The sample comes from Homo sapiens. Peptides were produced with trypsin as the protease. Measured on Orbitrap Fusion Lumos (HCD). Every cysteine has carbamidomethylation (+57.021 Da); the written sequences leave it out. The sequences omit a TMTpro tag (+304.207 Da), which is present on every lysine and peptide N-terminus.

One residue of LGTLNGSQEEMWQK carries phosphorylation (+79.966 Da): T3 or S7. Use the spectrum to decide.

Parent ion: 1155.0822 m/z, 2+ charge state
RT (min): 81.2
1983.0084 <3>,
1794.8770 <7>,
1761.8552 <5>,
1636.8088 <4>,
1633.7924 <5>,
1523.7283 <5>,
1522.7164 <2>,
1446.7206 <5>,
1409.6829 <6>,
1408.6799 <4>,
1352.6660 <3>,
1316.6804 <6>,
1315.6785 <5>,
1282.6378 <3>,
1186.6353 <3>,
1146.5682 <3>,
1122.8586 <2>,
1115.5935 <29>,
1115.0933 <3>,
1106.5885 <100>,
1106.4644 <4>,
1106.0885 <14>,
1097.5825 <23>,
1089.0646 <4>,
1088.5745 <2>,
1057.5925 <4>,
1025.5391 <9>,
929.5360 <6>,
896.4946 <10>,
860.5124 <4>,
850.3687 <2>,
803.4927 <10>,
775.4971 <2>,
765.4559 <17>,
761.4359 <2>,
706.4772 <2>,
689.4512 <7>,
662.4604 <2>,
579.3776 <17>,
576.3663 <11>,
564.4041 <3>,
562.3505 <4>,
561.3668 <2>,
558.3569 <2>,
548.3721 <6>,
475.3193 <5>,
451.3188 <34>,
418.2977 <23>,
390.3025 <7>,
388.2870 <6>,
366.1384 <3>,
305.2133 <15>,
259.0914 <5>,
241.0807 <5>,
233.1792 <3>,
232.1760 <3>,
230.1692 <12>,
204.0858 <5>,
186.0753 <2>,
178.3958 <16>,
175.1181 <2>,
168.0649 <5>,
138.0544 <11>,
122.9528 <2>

There is a fit between b3 at 576.3663, b4 at 689.4512 and b5 at 803.4927 and S7, and none between b3 at 576.3663, b4 at 689.4512 and b5 at 803.4927 and T3. The modified residue is S7: LGTLNGS[Phospho]QEEMWQK.

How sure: almost certain
Peaks accounted for: 241.0807 internal EE-H2O | 259.0914 internal EE | 305.2133 intact tag | 390.3025 a1 | 418.2977 b1 | 451.3188 y1 | 475.3193 b2 | 548.3721 a3 | 558.3569 b3-H2O | 561.3668 y2-H2O | 562.3505 y2-NH3 | 576.3663 b3 | 579.3776 y2 | 689.4512 b4 | 765.4559 y3 | 775.4971 a5 | 803.4927 b5 | 860.5124 b6 | 896.4946 y4 | 929.5360 b7-H3PO4 | 1025.5391 y5 | 1057.5925 b8-H3PO4 | 1106.0885 prec-H3PO4²⁺ | 1146.5682 prec-NH3²⁺ | 1186.6353 b9-H3PO4 | 1282.6378 y7 | 1315.6785 b10-H3PO4 | 1316.6804 b10-H3PO4 isotope | 1408.6799 y9-H3PO4 | 1409.6829 y9-H3PO4 isotope | 1446.7206 b11-H3PO4 | 1522.7164 y10-H3PO4